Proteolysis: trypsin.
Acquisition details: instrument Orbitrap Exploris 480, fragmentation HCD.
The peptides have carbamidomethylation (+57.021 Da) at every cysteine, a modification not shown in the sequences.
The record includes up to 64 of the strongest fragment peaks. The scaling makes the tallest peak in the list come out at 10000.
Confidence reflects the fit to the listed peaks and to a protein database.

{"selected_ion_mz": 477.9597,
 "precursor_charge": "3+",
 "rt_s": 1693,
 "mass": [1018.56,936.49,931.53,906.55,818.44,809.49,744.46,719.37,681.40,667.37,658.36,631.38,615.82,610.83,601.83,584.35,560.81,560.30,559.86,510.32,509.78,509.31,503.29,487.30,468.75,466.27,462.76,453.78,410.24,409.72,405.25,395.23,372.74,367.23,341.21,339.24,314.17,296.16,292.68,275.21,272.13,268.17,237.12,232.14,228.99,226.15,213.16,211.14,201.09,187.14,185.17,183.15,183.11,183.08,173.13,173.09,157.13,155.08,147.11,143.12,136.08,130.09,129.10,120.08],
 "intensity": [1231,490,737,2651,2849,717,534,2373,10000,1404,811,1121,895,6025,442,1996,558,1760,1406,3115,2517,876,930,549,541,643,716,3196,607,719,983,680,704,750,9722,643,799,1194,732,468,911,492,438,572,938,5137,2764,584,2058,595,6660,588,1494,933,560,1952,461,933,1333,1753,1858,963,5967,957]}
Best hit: EAIVLPKPPSKPR (very strong, 99%)
Modified residues: none
Chemical formula: C66H114N18O17
Theoretical neutral mass: 1430.8609 Da
Precursor error: -2.6 ppm
Observed mass: 1430.857 Da
Residues whose order the peaks leave open: E1-A2, S10-R13
Ions assigned: {"a2": 173.09, "b2-H2O": 183.08, "b2": 201.09, "y5++": 292.68, "b3-H2O": 296.16, "b3": 314.17, "internal LPK": 339.24, "y6++": 341.21, "b7-H2O++": 367.23, "b4-H2O": 395.23, "y7++": 405.25, "internal KPPS": 410.24, "y8++": 453.78, "y4": 487.30, "y9++": 510.32, "y10++": 559.86, "y5": 584.35, "y6": 681.40, "y7": 809.49, "y8": 906.55}